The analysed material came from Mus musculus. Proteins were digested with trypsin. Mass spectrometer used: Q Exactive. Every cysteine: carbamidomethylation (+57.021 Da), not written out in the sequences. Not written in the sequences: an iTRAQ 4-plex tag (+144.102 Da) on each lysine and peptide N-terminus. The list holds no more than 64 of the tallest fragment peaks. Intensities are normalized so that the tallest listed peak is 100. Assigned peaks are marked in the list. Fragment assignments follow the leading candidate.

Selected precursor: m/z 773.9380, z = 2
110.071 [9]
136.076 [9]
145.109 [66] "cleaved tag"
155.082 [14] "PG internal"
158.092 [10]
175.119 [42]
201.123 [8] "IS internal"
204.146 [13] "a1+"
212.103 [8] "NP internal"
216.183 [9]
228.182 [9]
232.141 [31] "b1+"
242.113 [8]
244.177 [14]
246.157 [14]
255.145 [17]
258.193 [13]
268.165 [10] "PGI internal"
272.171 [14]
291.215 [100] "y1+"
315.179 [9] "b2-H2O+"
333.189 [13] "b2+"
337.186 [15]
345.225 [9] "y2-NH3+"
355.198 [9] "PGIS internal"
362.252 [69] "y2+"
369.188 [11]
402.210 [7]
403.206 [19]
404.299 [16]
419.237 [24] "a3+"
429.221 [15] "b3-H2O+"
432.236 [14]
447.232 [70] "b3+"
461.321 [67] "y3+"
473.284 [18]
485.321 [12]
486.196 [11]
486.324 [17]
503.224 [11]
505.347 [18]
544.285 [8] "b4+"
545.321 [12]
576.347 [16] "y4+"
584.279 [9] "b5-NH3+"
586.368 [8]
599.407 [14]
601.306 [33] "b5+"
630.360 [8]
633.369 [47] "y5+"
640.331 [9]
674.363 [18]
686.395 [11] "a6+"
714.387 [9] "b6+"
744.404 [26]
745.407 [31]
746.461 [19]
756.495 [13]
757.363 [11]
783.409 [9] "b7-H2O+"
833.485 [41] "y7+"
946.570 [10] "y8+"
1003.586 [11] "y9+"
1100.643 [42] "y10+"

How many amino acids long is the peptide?
Number of residues: 13.

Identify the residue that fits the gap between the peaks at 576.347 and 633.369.
The distance between the peaks is 57.022, which fits the residue mass of glycine (G), 57.021.

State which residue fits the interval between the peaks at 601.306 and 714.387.
The interval measures 113.081 and matches leucine or isoleucine (L/I), residue mass 113.084.

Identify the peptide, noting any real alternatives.
STNPGISIGDVAK, probability 0.99

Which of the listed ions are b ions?
b1, b2, b3, b4, b5 and b6.

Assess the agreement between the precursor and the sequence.
That is an error of +0.5 ppm, since the calculated m/z is 773.9376.

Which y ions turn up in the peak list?
y1, y2, y3, y4, y5, y7, y8, y9 and y10.